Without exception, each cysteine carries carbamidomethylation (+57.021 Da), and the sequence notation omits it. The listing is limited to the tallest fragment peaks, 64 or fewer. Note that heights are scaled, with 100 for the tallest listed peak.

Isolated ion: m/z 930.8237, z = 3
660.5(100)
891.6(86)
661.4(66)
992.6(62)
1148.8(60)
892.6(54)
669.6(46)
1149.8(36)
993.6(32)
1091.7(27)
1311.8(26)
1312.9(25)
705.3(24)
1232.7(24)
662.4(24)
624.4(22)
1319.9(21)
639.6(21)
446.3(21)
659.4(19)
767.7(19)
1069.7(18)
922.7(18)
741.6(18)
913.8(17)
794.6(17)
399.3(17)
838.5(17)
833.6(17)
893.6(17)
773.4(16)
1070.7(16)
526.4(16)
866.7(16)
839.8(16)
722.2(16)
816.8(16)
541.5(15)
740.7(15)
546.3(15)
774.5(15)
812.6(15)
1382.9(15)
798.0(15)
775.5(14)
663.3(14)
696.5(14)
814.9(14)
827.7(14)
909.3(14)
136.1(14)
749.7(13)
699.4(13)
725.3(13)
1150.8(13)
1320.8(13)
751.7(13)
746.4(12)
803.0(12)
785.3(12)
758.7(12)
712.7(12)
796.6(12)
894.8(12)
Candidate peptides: {"GVLQQLGAASVGANAAAYGVTPAVYASQR": "90%"}
Modifications: none
Precursor mass error: +1.2 ppm
Intensity explained: 53%
Backbone bonds with an ion: 12 of 28
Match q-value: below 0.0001
Protein: Helicase associated domain (Ha2) protein (TGME49_318440, A0A125YMN8)
Location: 2072-2100
Order not shown by the fragments: G1-Q5, G7-A9, S10-A15, A23-V24, Y25-R29
Peaks accounted for:
mz,ion
136.1,Y immonium
446.3,y8(2+)
526.4,b5
624.4,y5
639.6,b6
660.5,b15-H2O(2+)
669.6,b15(2+)
705.3,b16(2+)
740.7,b17(2+)
794.6,y7
838.5,b9
891.6,y8
892.6,y8 M+1
992.6,y9
993.6,y9 M+1
1091.7,y10
1148.8,y11
1149.8,y11 M+1
1311.8,y12
1312.9,y12 M+1
1319.9,b15-H2O
1320.8,b15-H2O M+1
1382.9,y13

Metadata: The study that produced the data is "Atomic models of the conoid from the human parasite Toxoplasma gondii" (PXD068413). This sample is of Toxoplasma gondii origin. Enzyme used for proteolysis: trypsin. The data come from Orbitrap Eclipse. Fragments were measured at unit resolution, so match them within 0.5 m/z.